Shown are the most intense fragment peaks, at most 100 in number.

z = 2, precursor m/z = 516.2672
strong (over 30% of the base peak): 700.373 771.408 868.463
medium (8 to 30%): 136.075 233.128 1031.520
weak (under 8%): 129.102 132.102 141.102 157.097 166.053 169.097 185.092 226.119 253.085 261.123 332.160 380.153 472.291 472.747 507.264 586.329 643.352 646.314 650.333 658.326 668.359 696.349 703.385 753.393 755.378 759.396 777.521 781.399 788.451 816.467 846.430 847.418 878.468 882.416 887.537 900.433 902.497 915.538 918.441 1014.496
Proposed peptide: YPAGGNPRSL
Confidence: 0.99
Modified residues: none
Molecular formula: C45H70N14O14
Matched intensity: 83%
Cleavages seen: 7 of 9
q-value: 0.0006
From protein: Zinc finger protein 496 (ZNF496, Q96IT1)
Residues: 334-343
Organism: Homo sapiens
Observed mass: 1030.520 Da
Peak labels: y1 at 132.10 | immonium Y at 136.08 | int(PA-CO) at 141.10 | int(PA) at 169.10 | int(PAG) at 226.12 | a2 at 233.13 | b2 at 261.12 | b3 at 332.16 | y4 at 472.29 | prec-H2O²⁺ at 507.26 | y5 at 586.33 | y6 at 643.35 | y7 at 700.37 | y8-H2O at 753.39 | y8 at 771.41 | y9 at 868.46 | b9-H2O at 882.42 | b9 at 900.43 | prec at 1031.52

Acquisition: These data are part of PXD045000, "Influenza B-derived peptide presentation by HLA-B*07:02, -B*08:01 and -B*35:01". Sampled organism(s): Homo sapiens. The peptides were not produced by a protease digestion step. Data were collected on Q Exactive.